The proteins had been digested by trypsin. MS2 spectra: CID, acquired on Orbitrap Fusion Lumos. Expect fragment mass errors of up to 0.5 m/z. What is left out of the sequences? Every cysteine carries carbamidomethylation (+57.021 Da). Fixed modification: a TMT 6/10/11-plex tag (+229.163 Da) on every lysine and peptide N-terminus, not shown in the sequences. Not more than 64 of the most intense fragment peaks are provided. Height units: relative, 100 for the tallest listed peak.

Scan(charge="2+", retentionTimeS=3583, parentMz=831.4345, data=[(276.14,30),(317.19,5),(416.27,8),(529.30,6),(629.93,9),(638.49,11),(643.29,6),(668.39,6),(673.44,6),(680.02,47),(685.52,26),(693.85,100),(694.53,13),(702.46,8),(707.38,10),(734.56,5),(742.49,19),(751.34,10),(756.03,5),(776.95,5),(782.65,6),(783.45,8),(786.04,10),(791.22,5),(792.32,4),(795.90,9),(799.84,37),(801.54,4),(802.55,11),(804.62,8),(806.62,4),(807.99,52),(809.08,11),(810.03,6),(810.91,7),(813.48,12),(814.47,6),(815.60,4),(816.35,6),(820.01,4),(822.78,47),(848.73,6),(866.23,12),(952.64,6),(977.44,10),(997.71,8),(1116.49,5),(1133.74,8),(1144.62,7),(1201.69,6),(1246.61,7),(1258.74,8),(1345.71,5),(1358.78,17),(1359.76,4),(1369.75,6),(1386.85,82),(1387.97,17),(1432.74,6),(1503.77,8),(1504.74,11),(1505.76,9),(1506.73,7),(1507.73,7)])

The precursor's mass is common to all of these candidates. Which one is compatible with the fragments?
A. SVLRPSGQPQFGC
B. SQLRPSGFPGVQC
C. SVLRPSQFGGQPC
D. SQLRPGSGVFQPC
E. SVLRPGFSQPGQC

Chosen: C (SVLRPSQFGGQPC).

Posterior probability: 99%
Interpreted peaks: 276.14 is y2 +PC, 977.44 is y9, 1133.74 is y10 +R, 1246.61 is y11 +L, 1345.71 is y12 +V, 673.44 is y12^2, 317.19 is b1 +S, 416.27 is b2 +V, 529.30 is b3 +L, 685.52 is b4 +R, 782.65 is b5 +P, 997.71 is b7 +SQ, 1144.62 is b8 +F, 1201.69 is b9 +G, 1258.74 is b10 +G, 629.93 is b10^2, 1386.85 is b11 +Q, 693.85 is b11^2, 742.49 is b12^2 +P, 1116.49 is y10-NH3, 668.39 is b4-NH3, 1369.75 is b11-NH3, 1358.78 is a11, 822.78 is prec-H2O^2, 1387.97 is b11+i